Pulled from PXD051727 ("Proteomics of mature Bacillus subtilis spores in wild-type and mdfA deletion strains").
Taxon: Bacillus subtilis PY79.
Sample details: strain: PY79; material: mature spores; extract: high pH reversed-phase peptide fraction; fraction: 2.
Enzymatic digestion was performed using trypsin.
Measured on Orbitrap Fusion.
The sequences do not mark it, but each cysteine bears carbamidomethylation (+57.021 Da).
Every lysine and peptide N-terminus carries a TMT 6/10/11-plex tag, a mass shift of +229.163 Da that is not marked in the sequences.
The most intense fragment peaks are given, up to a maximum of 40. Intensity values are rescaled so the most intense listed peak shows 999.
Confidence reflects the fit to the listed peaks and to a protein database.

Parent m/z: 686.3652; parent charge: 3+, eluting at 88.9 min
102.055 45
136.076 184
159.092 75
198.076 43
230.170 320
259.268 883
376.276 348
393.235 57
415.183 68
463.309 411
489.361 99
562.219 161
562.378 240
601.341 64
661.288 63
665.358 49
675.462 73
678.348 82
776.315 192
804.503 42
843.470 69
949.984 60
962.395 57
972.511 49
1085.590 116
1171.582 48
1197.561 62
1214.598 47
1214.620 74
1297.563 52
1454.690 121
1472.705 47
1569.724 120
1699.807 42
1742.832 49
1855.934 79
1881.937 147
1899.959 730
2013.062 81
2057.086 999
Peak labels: 376.276 -> y1 +K; 489.361 -> y2 +I; 1085.590 -> y7; 1214.620 -> y8 +E; 601.341 -> b3 +LEE; 843.470 -> b5 +LE; 972.511 -> b6 +E; 1454.690 -> b10; 2057.086 -> precursor; 102.055 -> E immonium; 230.170 -> intact tag
Matches:
* LEELEEFTPDNIK, carrying a sodium ion in place of a proton (+21.982 Da) at an undetermined site, 40%